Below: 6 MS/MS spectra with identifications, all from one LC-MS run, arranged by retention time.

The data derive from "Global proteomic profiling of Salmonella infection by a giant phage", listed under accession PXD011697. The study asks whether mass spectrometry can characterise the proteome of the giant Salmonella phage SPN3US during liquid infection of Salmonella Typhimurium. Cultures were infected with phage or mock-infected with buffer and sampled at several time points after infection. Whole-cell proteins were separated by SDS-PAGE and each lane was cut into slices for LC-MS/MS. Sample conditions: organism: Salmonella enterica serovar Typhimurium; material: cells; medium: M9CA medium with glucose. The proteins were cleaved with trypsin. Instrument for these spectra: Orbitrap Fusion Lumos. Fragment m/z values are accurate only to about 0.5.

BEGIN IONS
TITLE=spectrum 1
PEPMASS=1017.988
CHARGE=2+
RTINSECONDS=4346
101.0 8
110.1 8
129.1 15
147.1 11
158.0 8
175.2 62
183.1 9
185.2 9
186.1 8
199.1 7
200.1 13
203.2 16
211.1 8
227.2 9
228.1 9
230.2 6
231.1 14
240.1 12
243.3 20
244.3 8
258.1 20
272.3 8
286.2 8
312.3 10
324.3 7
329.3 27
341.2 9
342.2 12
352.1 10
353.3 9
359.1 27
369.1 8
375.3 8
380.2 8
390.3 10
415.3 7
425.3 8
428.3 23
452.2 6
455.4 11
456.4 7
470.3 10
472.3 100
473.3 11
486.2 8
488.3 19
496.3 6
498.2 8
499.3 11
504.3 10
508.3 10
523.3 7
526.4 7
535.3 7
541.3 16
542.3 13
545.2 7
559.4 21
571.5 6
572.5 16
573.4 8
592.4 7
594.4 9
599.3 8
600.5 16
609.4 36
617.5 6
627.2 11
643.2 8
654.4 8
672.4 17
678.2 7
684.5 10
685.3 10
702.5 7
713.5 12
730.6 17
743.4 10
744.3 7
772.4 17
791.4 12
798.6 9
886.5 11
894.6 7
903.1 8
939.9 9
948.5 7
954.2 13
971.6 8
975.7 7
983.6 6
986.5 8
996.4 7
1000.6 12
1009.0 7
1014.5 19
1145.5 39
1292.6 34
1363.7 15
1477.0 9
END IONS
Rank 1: TEQEALAFMQNYHPSLR 99%
Mods: none; Elemental formula: C89H135N25O28S; Calculated monoisotopic mass: 2033.9629 Da; Explained intensity: 45%; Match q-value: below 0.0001
Peak annotations: 110.1 = imm H | 158.0 = y1-NH3 | 175.2 = y1 | 203.2 = a2 | 231.1 = b2 | 341.2 = b3-H2O | 342.2 = b3-NH3 | 359.1 = b3 | 375.3 = y3 | 470.3 = b4-H2O | 472.3 = y4 | 473.3 = y4 iso1 | 488.3 = b4 | 541.3 = b5-H2O | 559.4 = b5 | 592.4 = y5-NH3 | 609.4 = y5 | 654.4 = b6-H2O | 672.4 = b6 | 743.4 = b7 | 772.4 = y6 | 886.5 = y7 | 903.1 = y15++ | 996.4 = y8-H2O | 1009.0 = prec-H2O++ | 1014.5 = y8 | 1145.5 = y9 | 1292.6 = y10 | 1363.7 = y11

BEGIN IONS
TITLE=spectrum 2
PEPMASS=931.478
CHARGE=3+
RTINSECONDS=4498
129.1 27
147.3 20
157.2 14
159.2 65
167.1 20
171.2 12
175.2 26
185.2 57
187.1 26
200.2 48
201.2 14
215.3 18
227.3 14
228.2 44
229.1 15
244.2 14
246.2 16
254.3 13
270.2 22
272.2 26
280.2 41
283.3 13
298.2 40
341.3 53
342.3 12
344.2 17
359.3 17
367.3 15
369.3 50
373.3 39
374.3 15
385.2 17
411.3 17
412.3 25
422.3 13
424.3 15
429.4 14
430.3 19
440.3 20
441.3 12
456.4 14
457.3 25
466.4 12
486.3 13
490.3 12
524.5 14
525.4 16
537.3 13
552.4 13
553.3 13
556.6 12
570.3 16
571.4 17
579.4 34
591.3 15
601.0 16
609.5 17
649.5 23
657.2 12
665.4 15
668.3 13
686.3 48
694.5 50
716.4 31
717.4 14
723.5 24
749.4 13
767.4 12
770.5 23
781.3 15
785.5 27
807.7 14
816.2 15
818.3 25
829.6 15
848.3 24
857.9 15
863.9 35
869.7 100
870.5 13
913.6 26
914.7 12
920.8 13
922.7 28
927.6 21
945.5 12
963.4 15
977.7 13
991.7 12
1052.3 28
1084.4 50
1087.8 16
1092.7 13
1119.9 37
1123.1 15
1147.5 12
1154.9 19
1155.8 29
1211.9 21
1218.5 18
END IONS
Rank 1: SVPSIAAGNAASHAIGLGQM[Oxidation]NLHGYLAR 98%
Mods: oxidation on M20; Elemental formula: C120H194N38O37S; Calculated monoisotopic mass: 2791.4188 Da; Explained intensity: 28%; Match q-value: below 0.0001
Peak annotations: 157.2 = y1-H2O | 159.2 = a2 | 175.2 = y1 | 187.1 = b2 | 228.2 = y2-H2O | 246.2 = y2 | 341.3 = y3-H2O | 359.3 = y3 | 537.3 = b6-H2O | 579.4 = y5 | 665.4 = b8-H2O or b15-H2O++ | 716.4 = y6 | 717.4 = y6 iso1 | 829.6 = y7 | 869.7 = y26+++ | 927.6 = y17++ | 1084.4 = y21++ | 1119.9 = y22++ | 1211.9 = y24++ | 1218.5 = y10

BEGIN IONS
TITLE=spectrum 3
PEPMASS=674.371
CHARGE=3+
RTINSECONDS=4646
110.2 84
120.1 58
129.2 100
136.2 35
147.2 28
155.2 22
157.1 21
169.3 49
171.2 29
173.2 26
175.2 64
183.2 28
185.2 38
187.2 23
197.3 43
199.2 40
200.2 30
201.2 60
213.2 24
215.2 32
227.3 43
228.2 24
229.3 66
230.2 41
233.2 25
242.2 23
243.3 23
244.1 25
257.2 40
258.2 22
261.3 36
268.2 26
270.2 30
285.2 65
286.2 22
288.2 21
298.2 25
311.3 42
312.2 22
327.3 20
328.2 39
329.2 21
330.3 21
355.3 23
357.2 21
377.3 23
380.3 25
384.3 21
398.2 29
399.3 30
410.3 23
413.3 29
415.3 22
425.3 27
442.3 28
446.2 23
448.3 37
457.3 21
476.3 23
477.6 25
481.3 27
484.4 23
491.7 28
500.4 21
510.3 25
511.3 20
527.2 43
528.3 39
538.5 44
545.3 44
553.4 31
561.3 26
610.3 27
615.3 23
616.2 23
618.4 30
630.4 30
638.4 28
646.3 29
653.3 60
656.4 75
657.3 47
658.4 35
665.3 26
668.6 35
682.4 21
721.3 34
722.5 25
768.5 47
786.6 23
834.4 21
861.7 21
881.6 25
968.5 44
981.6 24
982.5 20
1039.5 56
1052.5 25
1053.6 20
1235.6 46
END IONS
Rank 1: HFLM[Oxidation]IKPVASLDDILHR 99%
Mods: oxidation on M4; Elemental formula: C92H149N25O24S; Calculated monoisotopic mass: 2020.0928 Da; Explained intensity: 30%; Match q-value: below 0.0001
Peak annotations: 110.2 = imm H | 120.1 = imm F | 175.2 = y1 | 257.2 = a2 | 285.2 = b2 | 327.3 = y5++ | 380.3 = b3-H2O or y10+++ | 398.2 = b3 | 425.3 = y3 | 442.3 = b7++ | 491.7 = b8++ | 527.2 = b9++ or b4-H2O | 538.5 = y4 | 545.3 = b4 | 618.4 = y11++ | 653.3 = y5 | 668.6 = prec-H2O+++ | 682.4 = y12++ | 768.5 = y6 | 786.6 = b6 | 881.6 = y7 | 968.5 = y8 | 1039.5 = y9 | 1235.6 = y11

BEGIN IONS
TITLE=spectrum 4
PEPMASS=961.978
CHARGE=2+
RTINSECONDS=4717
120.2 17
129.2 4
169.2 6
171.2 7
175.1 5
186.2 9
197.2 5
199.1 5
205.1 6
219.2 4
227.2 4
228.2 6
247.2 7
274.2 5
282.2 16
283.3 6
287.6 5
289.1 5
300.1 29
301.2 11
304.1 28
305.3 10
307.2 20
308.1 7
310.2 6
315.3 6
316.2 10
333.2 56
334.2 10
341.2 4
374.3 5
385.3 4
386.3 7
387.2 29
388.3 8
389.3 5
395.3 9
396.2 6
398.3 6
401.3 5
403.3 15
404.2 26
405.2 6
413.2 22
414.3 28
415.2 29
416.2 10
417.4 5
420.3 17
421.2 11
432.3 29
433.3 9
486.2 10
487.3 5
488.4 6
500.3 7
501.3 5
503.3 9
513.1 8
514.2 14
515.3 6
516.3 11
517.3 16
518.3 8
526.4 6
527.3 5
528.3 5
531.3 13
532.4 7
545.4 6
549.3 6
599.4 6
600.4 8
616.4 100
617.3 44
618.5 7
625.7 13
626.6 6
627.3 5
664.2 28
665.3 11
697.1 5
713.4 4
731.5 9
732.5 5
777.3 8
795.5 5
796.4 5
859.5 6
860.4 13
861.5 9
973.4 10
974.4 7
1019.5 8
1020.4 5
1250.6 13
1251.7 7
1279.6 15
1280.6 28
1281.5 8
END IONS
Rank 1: QGFVVLPYC[Carbamidomethyl]GADPVLC[Carbamidomethyl]K 99%
Mods: carbamidomethylation on C9 and carbamidomethylation on C16; Elemental formula: C87H135N21O24S2; Calculated monoisotopic mass: 1921.9430 Da; Explained intensity: 45%; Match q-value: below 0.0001
Peak annotations: 120.2 = imm F | 169.2 = b2-NH3 | 186.2 = b2 | 289.1 = y2-H2O | 307.2 = y2 | 315.3 = b3-H2O | 316.2 = b3-NH3 | 333.2 = b3 | 404.2 = a4 | 414.3 = b4-H2O | 415.2 = b4-NH3 | 416.2 = b4-NH3 iso1 | 420.3 = y3 | 432.3 = b4 | 433.3 = b4 iso1 | 503.3 = a5 | 514.2 = b5-NH3 | 515.3 = b5-NH3 iso1 | 531.3 = b5 | 599.4 = y5-NH3 | 616.4 = y5 | 617.3 = y5 iso1 | 731.5 = y6 | 732.5 = y6 iso1 | 859.5 = y8 | 1019.5 = y9 | 1020.4 = y9 iso1 | 1279.6 = y11

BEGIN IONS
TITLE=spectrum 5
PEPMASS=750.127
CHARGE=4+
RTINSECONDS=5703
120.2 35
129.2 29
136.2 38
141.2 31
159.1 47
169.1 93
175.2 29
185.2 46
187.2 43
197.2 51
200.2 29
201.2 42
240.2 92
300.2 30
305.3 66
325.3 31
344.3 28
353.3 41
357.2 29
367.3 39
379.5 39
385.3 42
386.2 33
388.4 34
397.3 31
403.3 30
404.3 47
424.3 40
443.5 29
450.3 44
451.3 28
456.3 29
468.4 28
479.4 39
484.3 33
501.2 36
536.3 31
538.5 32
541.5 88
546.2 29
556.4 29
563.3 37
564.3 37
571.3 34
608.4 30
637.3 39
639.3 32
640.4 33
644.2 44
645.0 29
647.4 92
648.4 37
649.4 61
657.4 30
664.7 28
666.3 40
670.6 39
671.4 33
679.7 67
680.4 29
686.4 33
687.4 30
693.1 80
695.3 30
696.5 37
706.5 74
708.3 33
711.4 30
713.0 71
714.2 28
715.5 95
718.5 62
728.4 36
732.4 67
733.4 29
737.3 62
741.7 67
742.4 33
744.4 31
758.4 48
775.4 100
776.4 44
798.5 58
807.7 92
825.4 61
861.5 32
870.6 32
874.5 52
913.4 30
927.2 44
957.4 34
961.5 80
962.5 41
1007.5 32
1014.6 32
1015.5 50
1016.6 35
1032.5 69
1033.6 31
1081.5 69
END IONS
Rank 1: GGGRPDM[Oxidation]AQAGGTDAAALPAALASVQGWVSAK 99%
Mods: oxidation on M7; Elemental formula: C127H205N39O43S; Calculated monoisotopic mass: 2996.4774 Da; Explained intensity: 24%; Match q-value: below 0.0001
Peak annotations: 129.2 = y1-H2O | 159.1 = imm W | 200.2 = y2-H2O | 300.2 = a4 | 305.3 = y3 | 344.3 = b7++ | 404.3 = y4 | 479.4 = b10++ | 647.4 = y6 | 648.4 = y6 iso1 | 715.5 = b16++ | 775.4 = y7 | 776.4 = y7 iso1 | 874.5 = y8 | 913.4 = y19++ | 927.2 = b21++ | 957.4 = b10 | 961.5 = y9 | 962.5 = y9 iso1 | 1032.5 = y10 | 1033.6 = y10 iso1

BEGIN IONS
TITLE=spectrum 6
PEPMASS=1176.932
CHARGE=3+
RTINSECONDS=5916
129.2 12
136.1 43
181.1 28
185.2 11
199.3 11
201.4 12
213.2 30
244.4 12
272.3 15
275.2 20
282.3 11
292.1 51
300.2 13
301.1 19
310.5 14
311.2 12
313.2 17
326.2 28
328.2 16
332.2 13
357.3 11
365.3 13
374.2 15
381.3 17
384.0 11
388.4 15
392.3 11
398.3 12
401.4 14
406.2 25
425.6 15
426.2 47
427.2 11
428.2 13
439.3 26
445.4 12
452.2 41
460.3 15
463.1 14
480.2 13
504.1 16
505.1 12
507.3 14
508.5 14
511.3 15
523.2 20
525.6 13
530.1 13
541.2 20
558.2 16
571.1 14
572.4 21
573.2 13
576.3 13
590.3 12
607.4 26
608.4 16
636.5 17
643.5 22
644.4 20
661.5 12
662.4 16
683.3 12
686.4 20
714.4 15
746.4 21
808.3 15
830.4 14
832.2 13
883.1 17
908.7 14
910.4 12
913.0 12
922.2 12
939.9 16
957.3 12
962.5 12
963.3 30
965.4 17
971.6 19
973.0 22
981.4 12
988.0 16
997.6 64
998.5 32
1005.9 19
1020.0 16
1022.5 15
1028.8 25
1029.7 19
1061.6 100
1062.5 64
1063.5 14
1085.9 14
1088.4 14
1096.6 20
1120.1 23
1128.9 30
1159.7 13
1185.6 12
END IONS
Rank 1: YQNTTAEVQSHAHGLM[Oxidation]GTILSLVPTNIIASM[Oxidation]AK 90%
Mods: oxidation on M16 and oxidation on M31; Elemental formula: C152H250N42O50S2; Calculated monoisotopic mass: 3527.7752 Da; Explained intensity: 25%; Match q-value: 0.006
Peak annotations: 136.1 = imm Y | 275.2 = b2-NH3 | 292.1 = b2 | 365.3 = y3 | 406.2 = b3 | 452.2 = y4 | 507.3 = b4 | 523.2 = y5 | 636.5 = y6 | 808.3 = b7 | 1028.8 = b19++ | 1061.6 = y10 | 1062.5 = y10 iso1 | 1128.9 = b21++